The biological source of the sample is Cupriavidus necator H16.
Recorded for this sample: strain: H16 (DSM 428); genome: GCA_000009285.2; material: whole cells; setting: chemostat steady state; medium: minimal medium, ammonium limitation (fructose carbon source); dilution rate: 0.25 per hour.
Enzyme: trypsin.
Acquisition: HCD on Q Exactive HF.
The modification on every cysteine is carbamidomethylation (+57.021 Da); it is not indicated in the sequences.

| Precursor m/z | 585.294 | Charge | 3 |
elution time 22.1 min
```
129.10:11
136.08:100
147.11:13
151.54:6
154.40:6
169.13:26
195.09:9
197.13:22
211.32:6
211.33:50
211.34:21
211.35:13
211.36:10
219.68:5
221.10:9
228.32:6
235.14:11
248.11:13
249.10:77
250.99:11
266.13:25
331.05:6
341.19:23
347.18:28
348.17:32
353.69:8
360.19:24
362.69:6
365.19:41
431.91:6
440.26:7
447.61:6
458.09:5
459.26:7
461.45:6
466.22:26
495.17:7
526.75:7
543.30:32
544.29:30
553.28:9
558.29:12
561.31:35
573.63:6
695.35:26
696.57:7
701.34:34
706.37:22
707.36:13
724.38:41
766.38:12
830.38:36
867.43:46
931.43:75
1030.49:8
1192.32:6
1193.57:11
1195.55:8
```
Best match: QHVPVYVTENM[+15.9949]VGHK
Confidence in the match: 99%
Mods: oxidation on M11
Chemical formula: C77H120N22O23S
Calculated mass: 1752.8617 Da
Source protein: Small ribosomal subunit protein uS19 (rpsS, Q0K623)
Residues: 56-70
Precursor neutral mass: 1752.860 Da
Stretches of unproven order: Q1-H2, P4-V5, N10-M11, G13-H14
What each peak is: 136.08 is immonium Y, 249.10 is b2-NH3, 931.43 is y8, 867.43 is y8-CH4SO, 724.38 is b6, 365.19 is b3, 830.38 is y7, 561.31 is b5, 701.34 is y6, 348.17 is b3-NH3, 543.30 is b5-H2O, 544.29 is b5-NH3, 347.18 is b3-H2O, 466.22 is y8++, 169.13 is int. VP-CO, 695.35 is y12++, 266.13 is b2, 360.19 is int. PVY, 341.19 is y3, 706.37 is b6-H2O, 197.13 is int. VP, 248.11 is b2-H2O, 147.11 is y1, 766.38 is y7-CH4SO, 129.10 is y1-H2O, 1193.57 is y10, 195.09 is int. GH, 1030.49 is y9, 353.69 is b6-H2O++, 459.26 is int. VPVY, 440.26 is y4, 362.69 is b6++